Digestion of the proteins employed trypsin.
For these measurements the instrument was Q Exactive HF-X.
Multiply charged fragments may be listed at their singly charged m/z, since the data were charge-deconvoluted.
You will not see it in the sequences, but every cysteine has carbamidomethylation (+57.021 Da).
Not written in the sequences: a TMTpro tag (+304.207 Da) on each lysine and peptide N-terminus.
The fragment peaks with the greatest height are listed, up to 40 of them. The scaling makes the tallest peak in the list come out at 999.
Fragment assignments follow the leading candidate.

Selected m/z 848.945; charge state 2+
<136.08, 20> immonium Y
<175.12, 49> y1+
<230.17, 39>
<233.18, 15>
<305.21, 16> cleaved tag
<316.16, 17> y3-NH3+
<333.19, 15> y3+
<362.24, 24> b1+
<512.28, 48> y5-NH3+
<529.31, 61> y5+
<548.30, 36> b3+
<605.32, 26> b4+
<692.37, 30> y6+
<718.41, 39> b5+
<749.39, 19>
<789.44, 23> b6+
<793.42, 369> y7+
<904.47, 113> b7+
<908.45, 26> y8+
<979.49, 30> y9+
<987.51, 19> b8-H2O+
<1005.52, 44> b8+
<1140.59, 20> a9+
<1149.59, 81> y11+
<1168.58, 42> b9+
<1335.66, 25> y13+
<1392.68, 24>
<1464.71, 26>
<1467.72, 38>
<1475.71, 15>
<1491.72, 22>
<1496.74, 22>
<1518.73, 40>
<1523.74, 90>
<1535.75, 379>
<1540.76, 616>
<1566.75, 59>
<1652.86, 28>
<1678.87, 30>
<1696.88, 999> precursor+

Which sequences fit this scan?
  GGEGLADTYPVGTR (near certain, 99%)

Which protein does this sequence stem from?
Membrane cofactor protein-like isoform X1 (LOC103058528, A0A9F3QRV0), residues 42 to 55.

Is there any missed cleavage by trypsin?
No missed cleavages.

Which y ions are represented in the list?
y1, y3, y5, y6, y7, y8, y9, y11 and y13.